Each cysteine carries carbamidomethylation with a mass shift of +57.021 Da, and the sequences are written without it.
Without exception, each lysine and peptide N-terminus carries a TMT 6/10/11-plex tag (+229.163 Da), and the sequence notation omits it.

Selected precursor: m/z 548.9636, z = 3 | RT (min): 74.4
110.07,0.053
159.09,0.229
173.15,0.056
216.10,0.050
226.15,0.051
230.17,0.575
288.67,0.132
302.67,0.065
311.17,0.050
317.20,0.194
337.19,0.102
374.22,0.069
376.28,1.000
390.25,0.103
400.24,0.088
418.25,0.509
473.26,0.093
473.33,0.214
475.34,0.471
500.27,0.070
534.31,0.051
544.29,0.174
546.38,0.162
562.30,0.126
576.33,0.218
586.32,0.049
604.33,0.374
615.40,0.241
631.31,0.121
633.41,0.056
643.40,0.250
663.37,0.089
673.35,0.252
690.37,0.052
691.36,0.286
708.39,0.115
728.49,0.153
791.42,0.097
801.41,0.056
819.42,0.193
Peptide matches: {"STWSQLS(ph)AVK": "confident"}
PTMs: phosphorylation on S7
Elemental formula: C65[13C]8H120N15[15N]2O23P
Monoisotopic mass: 1643.8690 Da
Precursor mass error: +0.0 ppm
Bonds covered: 8 of 9
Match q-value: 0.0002
Source protein: Rho guanine nucleotide exchange factor 26 (ARHGEF26, Q96DR7)
Organism: Homo sapiens
Precursor neutral mass: 1643.869 Da
Stretches of unproven order: L6-S7
Assigned peaks: 376.28 (y1) | 230.17 (cleaved tag) | 418.25 (b2) | 475.34 (y2) | 604.33 (b3) | 691.36 (b4) | 673.35 (b4-H2O) | 615.40 (y4-H3PO4) | 159.09 (imm. W) | 576.33 (a3) | 317.20 (b1) | 819.42 (b5) | 546.38 (y3) | 728.49 (y5-H3PO4) | 390.25 (a2) | 791.42 (a5) | 663.37 (a4) | 400.24 (b2-H2O) | 801.41 (b5-H2O) | 216.10 (internal SQ) | 586.32 (b3-H2O)

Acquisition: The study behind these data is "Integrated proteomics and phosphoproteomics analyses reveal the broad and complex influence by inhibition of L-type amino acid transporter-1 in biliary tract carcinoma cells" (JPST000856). Taxon: Homo sapiens. Recorded for this sample: strain: HuCCT1; material: biliary tract cancer cells; extract: IMAC phosphopeptide enrichment. Enzyme used for proteolysis: trypsin. Measurements were performed with Q Exactive as the instrument.